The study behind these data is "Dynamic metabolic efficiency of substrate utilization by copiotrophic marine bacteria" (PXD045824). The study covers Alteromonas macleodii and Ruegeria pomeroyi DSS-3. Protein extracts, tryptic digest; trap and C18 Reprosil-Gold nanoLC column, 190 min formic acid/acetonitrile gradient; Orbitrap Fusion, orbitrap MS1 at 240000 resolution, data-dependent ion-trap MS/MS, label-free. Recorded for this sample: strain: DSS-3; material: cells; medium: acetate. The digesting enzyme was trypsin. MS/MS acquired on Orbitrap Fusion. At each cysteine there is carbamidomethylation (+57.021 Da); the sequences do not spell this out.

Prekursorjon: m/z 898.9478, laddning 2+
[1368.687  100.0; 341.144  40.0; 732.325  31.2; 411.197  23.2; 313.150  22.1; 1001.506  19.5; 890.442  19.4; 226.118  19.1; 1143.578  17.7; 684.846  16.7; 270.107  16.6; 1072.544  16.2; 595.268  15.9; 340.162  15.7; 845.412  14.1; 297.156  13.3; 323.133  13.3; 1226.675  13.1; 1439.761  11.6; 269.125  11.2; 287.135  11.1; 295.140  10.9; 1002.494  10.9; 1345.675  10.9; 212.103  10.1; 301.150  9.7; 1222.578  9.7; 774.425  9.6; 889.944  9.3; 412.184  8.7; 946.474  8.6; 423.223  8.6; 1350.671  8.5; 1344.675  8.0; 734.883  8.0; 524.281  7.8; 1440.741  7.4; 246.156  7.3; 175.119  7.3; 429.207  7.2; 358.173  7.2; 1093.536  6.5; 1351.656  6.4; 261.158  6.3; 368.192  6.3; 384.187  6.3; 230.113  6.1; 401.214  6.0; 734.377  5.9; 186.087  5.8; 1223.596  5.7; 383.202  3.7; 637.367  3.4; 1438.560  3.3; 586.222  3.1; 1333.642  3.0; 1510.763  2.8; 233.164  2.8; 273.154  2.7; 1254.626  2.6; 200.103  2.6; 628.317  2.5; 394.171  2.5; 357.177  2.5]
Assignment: QGTAAPQAAGVIHGDFEK (0.99)
Modifications: none | Calculated mass: 1795.8853 Da | Mass error: -2.4 ppm | Share of listed intensity explained: 70% | Backbone bonds with an ion: 11 of 17 | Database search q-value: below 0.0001 | Organism: Ruegeria pomeroyi | Stretches of unproven order: Q1-G2, P6-Q7, G10-V11, G14-D15, F16-K18
Peaks accounted for: b2 186.087; internal QA 200.103; internal GTA-18 212.103; internal PQ 226.118; internal GTA 230.113; b3-18 269.125; b3-17 270.107; b3 287.135; internal APQ 297.156; internal GTAA 301.150; b4-18 340.162; b4-17 341.144; b4 358.173; internal AAPQ 368.192; a5 401.214; b5-18 411.197; b5-17 412.184; y3 423.223; b5 429.207; internal PQAAGV 524.281; y5 595.268; y13^2+ 684.846; y6 732.325; y7 845.412; prec-18^2+ 889.944; prec-17^2+ 890.442; y9 1001.506; y10 1072.544; y11 1143.578; y12-17 1254.626; y13-18 1350.671; y13-17 1351.656; y13 1368.687; y15 1510.763